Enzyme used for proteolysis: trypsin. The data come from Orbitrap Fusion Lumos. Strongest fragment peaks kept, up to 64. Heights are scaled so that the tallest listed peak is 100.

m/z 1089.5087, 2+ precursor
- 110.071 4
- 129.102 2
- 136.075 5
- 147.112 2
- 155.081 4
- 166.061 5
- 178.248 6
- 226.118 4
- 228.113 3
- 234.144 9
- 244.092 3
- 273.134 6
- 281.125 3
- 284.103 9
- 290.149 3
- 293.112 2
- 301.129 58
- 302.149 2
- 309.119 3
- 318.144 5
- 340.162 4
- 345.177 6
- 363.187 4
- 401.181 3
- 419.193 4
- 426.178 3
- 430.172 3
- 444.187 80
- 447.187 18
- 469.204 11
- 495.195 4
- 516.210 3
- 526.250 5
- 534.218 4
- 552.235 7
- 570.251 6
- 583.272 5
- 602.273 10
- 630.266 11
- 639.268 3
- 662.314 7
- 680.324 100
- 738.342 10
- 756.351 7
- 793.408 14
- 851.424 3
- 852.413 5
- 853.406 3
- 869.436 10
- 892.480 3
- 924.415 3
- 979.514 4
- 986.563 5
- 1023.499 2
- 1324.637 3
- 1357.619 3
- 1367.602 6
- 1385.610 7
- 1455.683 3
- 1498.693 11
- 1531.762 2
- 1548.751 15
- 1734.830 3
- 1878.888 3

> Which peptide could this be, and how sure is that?
YHEWPQNETSLIPGYESK (prob. 99%)

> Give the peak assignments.
110.071 (imm. H) | 129.102 (y1-H2O) | 136.075 (imm. Y) | 147.112 (y1) | 155.081 (int(PG)) | 226.118 (int(PQ)) | 234.144 (y2) | 244.092 (int(NE)) | 273.134 (a2) | 293.112 (int(YE)) | 301.129 (b2) | 318.144 (int(PGY)) | 340.162 (int(PQN)) | 345.177 (y3-H2O) | 363.187 (y3) | 430.172 (b3) | 447.187 (int(PGYE)) | 469.204 (int(PQNE)) | 526.250 (y4) | 534.218 (int(PGYES)) | 570.251 (int(PQNET)) | 583.272 (y5) | 662.314 (y6-H2O) | 680.324 (y6) | 793.408 (y7) | 1357.619 (a11) | 1367.602 (b11-H2O) | 1385.610 (b11) | 1498.693 (b12)

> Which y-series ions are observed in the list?
y1, y2, y3, y4, y5, y6 and y7.

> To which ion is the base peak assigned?
The identity of the m/z 680.324 peak is y6: the last 6 residues (PGYESK), charge 1+.